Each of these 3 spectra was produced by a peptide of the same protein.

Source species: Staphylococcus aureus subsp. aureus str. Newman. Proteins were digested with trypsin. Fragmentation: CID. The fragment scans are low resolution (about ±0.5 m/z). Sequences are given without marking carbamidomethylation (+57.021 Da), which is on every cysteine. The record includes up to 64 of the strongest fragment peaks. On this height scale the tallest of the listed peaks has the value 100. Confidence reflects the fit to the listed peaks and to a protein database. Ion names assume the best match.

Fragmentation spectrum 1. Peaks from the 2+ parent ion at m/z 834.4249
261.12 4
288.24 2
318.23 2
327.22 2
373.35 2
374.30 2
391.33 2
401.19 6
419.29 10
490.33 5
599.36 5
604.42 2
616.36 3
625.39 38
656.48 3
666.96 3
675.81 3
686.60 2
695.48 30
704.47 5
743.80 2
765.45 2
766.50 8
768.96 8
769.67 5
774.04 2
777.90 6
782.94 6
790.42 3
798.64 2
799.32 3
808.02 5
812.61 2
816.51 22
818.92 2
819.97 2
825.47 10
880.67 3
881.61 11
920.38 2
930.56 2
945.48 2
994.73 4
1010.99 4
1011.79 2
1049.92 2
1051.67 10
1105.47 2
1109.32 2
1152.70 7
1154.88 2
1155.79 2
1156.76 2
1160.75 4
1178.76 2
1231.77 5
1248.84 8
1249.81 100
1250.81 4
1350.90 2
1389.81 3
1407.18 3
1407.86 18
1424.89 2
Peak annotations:
261.12	b2
327.22	y3
419.29	b4
490.33	y4
599.36	b6-H2O
625.39	y11^2
656.48	b7-H2O
695.48	y13-H2O^2
704.47	y13^2
766.50	y6
825.47	precursor-H2O^2
881.61	y7
994.73	y8
1051.67	y9
1152.70	y10
1160.75	b11-H2O
1178.76	b11
1231.77	y11-H2O
1249.81	y11
1250.81	y11 13C
1350.90	y12
1389.81	y13-H2O
1407.86	y13
Putative IDs:
1. LFGTPTGLDFEYTAK(+8) (prob. 99%)

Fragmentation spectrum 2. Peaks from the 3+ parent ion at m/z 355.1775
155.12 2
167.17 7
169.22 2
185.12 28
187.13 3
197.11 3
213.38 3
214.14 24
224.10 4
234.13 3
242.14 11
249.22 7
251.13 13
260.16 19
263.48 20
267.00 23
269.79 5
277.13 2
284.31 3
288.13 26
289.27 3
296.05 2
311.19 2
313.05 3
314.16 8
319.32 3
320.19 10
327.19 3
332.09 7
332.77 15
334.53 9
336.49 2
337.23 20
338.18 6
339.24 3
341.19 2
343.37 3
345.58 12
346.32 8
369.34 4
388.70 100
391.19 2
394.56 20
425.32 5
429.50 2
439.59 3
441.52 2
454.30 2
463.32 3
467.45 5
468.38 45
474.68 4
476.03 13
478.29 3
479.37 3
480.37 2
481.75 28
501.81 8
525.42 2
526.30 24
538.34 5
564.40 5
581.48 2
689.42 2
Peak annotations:
185.12	y1
260.16	a2
263.48	y4^2
288.13	b2
314.16	y2
388.70	y6^2
481.75	y7^2
526.30	y4
538.34	b4
Putative IDs:
1. TWIHPDER(+10) (prob. 99%)

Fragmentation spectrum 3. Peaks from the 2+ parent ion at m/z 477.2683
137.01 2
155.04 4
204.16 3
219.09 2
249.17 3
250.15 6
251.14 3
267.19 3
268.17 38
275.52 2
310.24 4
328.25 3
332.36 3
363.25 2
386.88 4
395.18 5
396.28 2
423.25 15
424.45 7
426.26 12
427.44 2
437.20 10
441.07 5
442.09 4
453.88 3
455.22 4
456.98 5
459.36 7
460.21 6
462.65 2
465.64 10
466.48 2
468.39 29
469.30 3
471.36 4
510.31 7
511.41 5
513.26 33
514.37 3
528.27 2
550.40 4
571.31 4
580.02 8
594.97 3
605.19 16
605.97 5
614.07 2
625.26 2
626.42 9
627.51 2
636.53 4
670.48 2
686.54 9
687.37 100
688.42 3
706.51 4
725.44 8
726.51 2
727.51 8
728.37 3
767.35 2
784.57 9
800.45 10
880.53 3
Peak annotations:
310.24	b3-H2O
328.25	b3
423.25	b4-H2O
426.26	y4
427.44	y4 13C
468.39	precursor-H2O^2
510.31	b5-H2O
513.26	y5
514.37	y5 13C
528.27	b5
626.42	y6
627.51	y6 13C
725.44	y7
726.51	y7 13C
Putative IDs:
1. EVVISPGSR(+10) (prob. 99%)

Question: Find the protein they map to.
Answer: 2-succinyl-5-enolpyruvyl-6-hydroxy-3-cyclohexene-1-carboxylate synthase (menD, A6QFQ3).

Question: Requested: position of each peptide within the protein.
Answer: EVVISPGSR (26-34), TWIHPDER (50-57), LFGTPTGLDFEYTAK (487-501).

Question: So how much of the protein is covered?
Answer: Coverage: 32 of 557 residues, 6%.